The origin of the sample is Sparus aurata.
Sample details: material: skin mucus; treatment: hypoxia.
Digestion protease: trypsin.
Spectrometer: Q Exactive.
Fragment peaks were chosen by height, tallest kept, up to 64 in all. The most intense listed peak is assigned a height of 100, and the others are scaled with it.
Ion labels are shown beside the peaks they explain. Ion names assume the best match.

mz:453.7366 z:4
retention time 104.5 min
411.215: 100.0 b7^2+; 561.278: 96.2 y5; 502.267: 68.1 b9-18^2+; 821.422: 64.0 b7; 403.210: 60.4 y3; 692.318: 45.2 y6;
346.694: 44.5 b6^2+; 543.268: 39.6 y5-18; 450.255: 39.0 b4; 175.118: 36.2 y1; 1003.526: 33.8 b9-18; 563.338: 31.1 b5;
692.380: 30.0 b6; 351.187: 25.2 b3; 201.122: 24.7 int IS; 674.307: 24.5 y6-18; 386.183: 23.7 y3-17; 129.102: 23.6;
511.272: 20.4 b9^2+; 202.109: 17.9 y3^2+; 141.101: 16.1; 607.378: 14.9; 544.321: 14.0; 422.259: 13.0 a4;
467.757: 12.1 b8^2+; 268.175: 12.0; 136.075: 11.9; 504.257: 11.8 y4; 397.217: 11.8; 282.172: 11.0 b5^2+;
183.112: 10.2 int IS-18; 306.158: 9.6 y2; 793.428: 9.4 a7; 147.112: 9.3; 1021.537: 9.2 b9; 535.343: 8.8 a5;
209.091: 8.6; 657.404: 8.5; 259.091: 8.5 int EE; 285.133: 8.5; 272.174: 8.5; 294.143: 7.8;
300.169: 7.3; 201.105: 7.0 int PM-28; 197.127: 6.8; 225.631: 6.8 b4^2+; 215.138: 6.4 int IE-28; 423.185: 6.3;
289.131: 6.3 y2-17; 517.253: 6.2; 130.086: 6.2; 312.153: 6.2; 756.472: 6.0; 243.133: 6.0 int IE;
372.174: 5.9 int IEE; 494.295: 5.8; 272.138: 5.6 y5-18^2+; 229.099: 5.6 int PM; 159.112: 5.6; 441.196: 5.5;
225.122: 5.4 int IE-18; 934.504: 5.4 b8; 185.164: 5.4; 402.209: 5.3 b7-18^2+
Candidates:
1) RGHVIEEISVMGTPMR	secure, 99%
Elemental formula: C76H130N24O23S2; Calculated monoisotopic mass: 1810.9182 Da; Precursor error: -0.5 ppm; Explained intensity: 82%; Bonds covered: 13 of 15; Precursor neutral mass: 1810.917 Da; Residues whose order the peaks leave open: R1-H3